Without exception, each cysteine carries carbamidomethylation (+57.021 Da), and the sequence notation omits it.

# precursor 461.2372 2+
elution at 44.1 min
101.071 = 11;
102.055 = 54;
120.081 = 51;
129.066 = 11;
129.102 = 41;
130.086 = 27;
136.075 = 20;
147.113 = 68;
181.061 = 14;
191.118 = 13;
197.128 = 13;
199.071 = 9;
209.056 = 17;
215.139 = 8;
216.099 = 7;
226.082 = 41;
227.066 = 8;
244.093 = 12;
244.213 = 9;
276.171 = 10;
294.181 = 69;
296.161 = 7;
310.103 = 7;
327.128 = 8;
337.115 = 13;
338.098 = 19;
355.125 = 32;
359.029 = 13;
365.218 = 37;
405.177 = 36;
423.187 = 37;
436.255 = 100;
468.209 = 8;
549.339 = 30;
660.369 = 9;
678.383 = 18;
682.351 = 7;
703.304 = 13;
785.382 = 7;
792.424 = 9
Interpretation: ENEIAAFK [secure]
Modified residues: none
Elemental formula: C41H64N10O14
Theoretical neutral mass: 920.4603 Da
Intensity explained: 68%
Backbone bonds with an ion: 7 of 7
Protein match: Unconventional myosin IB (EHI_110810, C4LUC7)
Protein positions: 14-21
Taxon: Entamoeba histolytica
Precursor neutral mass: 920.460 Da
Stretches of unproven order: none
Annotation:
- 102.055: a1
- 120.081: F immonium
- 129.102: y1-18
- 130.086: y1-17
- 147.113: y1
- 216.099: a2
- 226.082: b2-18
- 227.066: b2-17
- 244.093: b2
- 276.171: y2-18
- 294.181: y2
- 355.125: b3-18
- 365.218: y3
- 436.255: y4
- 468.209: b4-18
- 549.339: y5
- 660.369: y6-18
- 678.383: y6
- 792.424: y7

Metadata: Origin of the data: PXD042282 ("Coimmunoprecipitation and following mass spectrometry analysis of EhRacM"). The sample is from Entamoeba histolytica HM-1:IMSS. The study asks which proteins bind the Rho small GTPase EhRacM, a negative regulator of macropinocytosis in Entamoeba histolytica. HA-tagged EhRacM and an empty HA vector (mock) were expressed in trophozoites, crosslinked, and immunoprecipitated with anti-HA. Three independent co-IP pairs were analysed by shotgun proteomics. Conditions of this sample: strain: HM-1:IMSS; material: trophozoites; genotype: HA-EhRacM overexpression; treatment: DSP crosslinking; medium: BIS medium; extract: anti-HA co-immunoprecipitation eluate. Proteolysis: trypsin. Instrument for these spectra: Orbitrap Fusion Lumos.